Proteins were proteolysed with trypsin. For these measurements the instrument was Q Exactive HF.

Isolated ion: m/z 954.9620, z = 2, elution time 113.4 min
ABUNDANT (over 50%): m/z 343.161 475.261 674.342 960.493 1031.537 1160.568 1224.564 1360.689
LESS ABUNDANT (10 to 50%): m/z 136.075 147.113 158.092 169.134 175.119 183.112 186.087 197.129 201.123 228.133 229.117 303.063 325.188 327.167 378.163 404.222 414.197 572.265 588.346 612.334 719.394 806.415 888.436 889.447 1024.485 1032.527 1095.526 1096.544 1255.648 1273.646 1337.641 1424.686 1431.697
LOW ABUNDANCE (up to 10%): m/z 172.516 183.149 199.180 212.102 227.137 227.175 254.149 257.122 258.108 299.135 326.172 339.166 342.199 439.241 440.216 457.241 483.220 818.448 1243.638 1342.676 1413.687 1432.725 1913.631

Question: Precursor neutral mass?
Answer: 1907.909 Da = 2 × (m/z − 1.00728).

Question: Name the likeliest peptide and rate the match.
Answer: DLNAASLEAAM(+15.99)SMIAGTAR
How sure: 0.99

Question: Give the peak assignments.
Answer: y1 = 175.12; y4 = 404.22; y5 = 475.26; y6 = 588.35; y7 = 719.39; y8 = 806.42; y10 = 1024.49; y11 = 1095.53; y12 = 1224.56; y13 = 1337.64; y14 = 1424.69; b2 = 229.12; b3 = 343.16; b4 = 414.20; b6 = 572.27; y1-NH3 = 158.09; y10-CH4SO = 960.49; y12-CH4SO = 1160.57; y13-CH4SO = 1273.65; y14-CH4SO = 1360.69; y18-H2O++ = 888.44; a2 = 201.12; internal NAA = 257.12

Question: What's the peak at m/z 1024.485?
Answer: That's y10 at m/z 1024.485, in other words the last 10 residues (AMSMIAGTAR), charge 1+.

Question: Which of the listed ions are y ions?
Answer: y1, y4, y5, y6, y7, y8, y10, y11, y12, y13 and y14.